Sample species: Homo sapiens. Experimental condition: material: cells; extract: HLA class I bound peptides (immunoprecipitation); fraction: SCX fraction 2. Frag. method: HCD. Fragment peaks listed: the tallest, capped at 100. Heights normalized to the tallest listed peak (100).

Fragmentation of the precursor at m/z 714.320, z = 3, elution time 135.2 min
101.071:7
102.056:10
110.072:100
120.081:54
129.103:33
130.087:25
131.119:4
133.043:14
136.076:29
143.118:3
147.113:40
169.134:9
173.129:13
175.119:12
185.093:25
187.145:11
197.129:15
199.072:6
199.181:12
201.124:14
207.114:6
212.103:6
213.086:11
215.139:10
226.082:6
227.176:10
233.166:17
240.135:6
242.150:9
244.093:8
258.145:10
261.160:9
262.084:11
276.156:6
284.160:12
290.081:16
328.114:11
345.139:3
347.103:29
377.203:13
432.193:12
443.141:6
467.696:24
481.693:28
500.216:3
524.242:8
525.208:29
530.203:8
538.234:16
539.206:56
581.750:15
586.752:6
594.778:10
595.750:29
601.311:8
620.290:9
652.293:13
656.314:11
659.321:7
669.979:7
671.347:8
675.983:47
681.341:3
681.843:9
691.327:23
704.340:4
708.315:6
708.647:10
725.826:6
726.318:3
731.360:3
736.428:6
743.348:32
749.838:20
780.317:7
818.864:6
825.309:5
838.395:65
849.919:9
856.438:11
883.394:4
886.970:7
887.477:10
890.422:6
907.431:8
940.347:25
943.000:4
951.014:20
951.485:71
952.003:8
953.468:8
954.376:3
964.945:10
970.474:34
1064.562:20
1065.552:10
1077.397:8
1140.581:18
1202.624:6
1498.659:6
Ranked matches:
- DPDDHTVC(+57.02)HLLFAN(+0.98)QTEK: 65%
- DPDDHTVC(+57.02)HLLFANQ(+0.98)TEK: 25%
The site of the modification is ambiguous.
From protein: NADH-cytochrome b5 reductase 3 (CYB5R3, P00387)
Residues: 197-214
What each peak is for the first candidate:
| m/z | ion |
|---|---|
| 101.071 | imm Q |
| 102.056 | imm E |
| 110.072 | imm H |
| 120.081 | imm F |
| 129.103 | y1-H2O |
| 130.087 | y1-NH3 |
| 133.043 | imm C(cam) |
| 147.113 | y1 |
| 173.129 | int. TV-CO |
| 185.093 | a2 |
| 199.181 | int. LL-CO |
| 201.124 | int. TV |
| 213.086 | b2 |
| 227.176 | int. LL |
| 233.166 | int. LF-CO |
| 244.093 | int. N(+0.98)Q |
| 258.145 | y2-H2O |
| 261.160 | int. LF |
| 276.156 | y2 |
| 328.114 | b3 |
| 345.139 | int. N(+0.98)QT |
| 377.203 | y3 |
| 443.141 | b4 |
| 530.203 | b9-H2O++ |
| 539.206 | b9++ |
| 595.750 | b10++ |
| 601.311 | y10++ |
| 620.290 | y5 |
| 652.293 | b11++ |
| 675.983 | y17+++ |
| 691.327 | y6 |
| 708.647 | prec-NH3+++ |
| 725.826 | b12++ |
| 780.317 | b7 |
| 818.864 | b14++ |
| 838.395 | y7 |
| 849.919 | y14++ |
| 907.431 | y15++ |
| 940.347 | b8 |
| 951.485 | y8 |
| 964.945 | y16++ |
| 1064.562 | y9 |
| 1077.397 | b9 |